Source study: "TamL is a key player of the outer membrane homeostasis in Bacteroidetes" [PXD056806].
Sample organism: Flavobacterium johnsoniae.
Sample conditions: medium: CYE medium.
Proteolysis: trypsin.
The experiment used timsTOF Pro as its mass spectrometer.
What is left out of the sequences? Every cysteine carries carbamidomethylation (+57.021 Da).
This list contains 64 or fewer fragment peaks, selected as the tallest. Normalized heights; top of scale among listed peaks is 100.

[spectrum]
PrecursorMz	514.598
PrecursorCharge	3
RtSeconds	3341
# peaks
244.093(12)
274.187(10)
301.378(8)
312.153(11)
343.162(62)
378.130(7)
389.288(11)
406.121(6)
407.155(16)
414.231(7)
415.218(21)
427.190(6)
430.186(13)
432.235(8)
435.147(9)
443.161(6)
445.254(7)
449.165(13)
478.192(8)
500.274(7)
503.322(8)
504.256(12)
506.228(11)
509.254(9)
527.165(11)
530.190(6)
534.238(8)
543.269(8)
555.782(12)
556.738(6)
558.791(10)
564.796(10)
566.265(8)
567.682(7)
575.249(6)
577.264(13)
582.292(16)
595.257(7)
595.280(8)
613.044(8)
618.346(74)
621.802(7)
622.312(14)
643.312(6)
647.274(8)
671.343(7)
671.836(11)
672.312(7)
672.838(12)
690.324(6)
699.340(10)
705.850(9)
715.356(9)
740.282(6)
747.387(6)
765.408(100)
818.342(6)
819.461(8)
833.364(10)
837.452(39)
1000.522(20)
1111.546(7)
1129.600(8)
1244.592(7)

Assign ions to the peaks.
765.408 y6
618.346 y5
343.162 int. VDQ
415.218 b4
407.155 int. DQY
449.165 int. AFDD
555.782 y9-NH3²⁺
506.228 int. VDQY
705.850 y12-H2O²⁺
478.192 int. DQYA
503.322 y4
543.269 b5
621.802 y10²⁺
378.130 int. FDD
671.343 y11²⁺

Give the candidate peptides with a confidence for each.
LSVDQYAFDDKLK (99%)

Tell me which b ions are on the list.
b4 and b5.